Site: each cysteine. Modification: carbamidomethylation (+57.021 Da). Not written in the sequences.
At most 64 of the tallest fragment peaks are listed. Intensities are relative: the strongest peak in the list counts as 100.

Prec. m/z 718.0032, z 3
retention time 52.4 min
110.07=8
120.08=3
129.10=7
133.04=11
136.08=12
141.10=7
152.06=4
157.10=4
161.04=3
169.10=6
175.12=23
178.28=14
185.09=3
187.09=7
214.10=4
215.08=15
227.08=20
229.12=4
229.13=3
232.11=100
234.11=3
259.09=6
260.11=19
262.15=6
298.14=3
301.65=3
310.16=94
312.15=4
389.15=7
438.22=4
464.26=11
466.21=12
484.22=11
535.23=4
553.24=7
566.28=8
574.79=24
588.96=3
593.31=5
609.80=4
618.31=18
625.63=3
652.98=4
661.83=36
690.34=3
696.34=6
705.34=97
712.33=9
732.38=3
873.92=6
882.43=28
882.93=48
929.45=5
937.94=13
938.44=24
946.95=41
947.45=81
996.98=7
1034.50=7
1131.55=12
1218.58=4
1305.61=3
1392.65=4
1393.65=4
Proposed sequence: CVEK[+226.0776]SSSPSSQREFAAR (prob. 90%)
Modified residues: biotinylation on K4 | Calculated mass: 2150.9837 Da | Explained intensity: 72% | Bond coverage: 9 of 16 | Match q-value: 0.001 | Protein's organism: Mus musculus | Order not shown by the fragments: C1-V2, P8-R12, F14-A16
Annotated peaks:
110.07=8 "unassigned"
120.08=3 "immonium F"
129.10=7 "unassigned"
133.04=11 "a1"
136.08=12 "unassigned"
141.10=7 "unassigned"
152.06=4 "unassigned"
157.10=4 "int SP-CO"
161.04=3 "unassigned"
169.10=6 "unassigned"
175.12=23 "y1"
178.28=14 "unassigned"
185.09=3 "int SP"
187.09=7 "unassigned"
214.10=4 "unassigned"
215.08=15 "unassigned"
227.08=20 "unassigned"
229.12=4 "int VE"
229.13=3 "y2-NH3"
232.11=100 "a2"
234.11=3 "unassigned"
259.09=6 "unassigned"
260.11=19 "b2"
262.15=6 "unassigned"
298.14=3 "unassigned"
301.65=3 "unassigned"
310.16=94 "unassigned"
312.15=4 "unassigned"
389.15=7 "b3"
438.22=4 "unassigned"
464.26=11 "y4"
466.21=12 "int EK[+226.0776]-H2O"
484.22=11 "int EK[+226.0776]"
535.23=4 "unassigned"
553.24=7 "unassigned"
566.28=8 "y10-NH3^2"
574.79=24 "y10^2"
588.96=3 "unassigned"
593.31=5 "y5"
609.80=4 "y11-NH3^2"
618.31=18 "y11^2"
625.63=3 "unassigned"
652.98=4 "unassigned"
661.83=36 "y12^2"
690.34=3 "unassigned"
696.34=6 "y13-H2O^2"
705.34=97 "y13^2"
712.33=9 "precursor-NH3^3"
732.38=3 "y6-NH3"
873.92=6 "y14-NH3^2"
882.43=28 "y14^2"
882.93=48 "y14^2 13C"
929.45=5 "unassigned"
937.94=13 "y15-H2O^2"
938.44=24 "y15-NH3^2"
946.95=41 "y15^2"
947.45=81 "y15^2 13C"
996.98=7 "unassigned"
1034.50=7 "y9-NH3"
1131.55=12 "y10-NH3"
1218.58=4 "y11-NH3"
1305.61=3 "y12-NH3"
1392.65=4 "y13-NH3"
1393.65=4 "y13-NH3 13C"

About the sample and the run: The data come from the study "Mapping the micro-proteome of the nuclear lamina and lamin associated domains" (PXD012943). organism=Mus musculus. Peptides were generated by digestion with trypsin. Setup: LTQ Orbitrap, HCD.